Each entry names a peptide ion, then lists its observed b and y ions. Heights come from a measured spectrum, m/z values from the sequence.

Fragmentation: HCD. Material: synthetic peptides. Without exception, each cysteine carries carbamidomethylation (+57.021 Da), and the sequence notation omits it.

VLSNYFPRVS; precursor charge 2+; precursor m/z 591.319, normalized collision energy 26
213.160	30	b2
300.192	6	b3
414.235	2	b4
458.272	4	y4
485.243	4	y8^2
541.785	5	y9^2
577.298	6	b5
605.341	47	y5
768.404	15	y6
882.447	16	y7
969.479	100	y8
1082.563	7	y9

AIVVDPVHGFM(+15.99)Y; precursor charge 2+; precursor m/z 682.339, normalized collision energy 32
182.081	33	y1
185.128	100	b2
284.197	60	b3
329.117	5	y2
383.265	4	b4
433.697	3	y7^2
476.185	2	y3
498.292	2	b5
533.206	2	y4
670.265	33	y5
769.334	2	y6
866.387	51	y7
888.494	1	b9
981.413	35	y8
1035.562	2	b10
1080.482	28	y9
1179.550	20	y10
1182.598	2	b11

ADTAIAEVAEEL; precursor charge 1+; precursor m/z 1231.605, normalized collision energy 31
288.119	34	b3
359.156	95	b4
472.240	100	b5
543.277	71	b6
672.320	99	b7
771.388	67	b8
842.425	26	b9

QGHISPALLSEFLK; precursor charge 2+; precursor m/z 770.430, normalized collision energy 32
147.113	25	y1
186.087	2	b2
260.197	21	y2
323.146	85	b3
402.722	5	b8^2
407.265	19	y3
436.230	21	b4
459.264	7	b9^2
502.780	4	b10^2
523.262	17	b5
536.308	9	y4
623.340	25	y5
677.890	37	y12^2
691.352	5	b7
706.401	6	y13^2
736.424	14	y6
804.436	13	b8
849.508	9	y7
917.520	7	b9
920.545	5	y8
1004.552	2	b10
1017.598	72	y9
1104.630	100	y10
1133.595	7	b11
1217.714	29	y11
1280.663	4	b12
1354.773	3	y12
1393.747	2	b13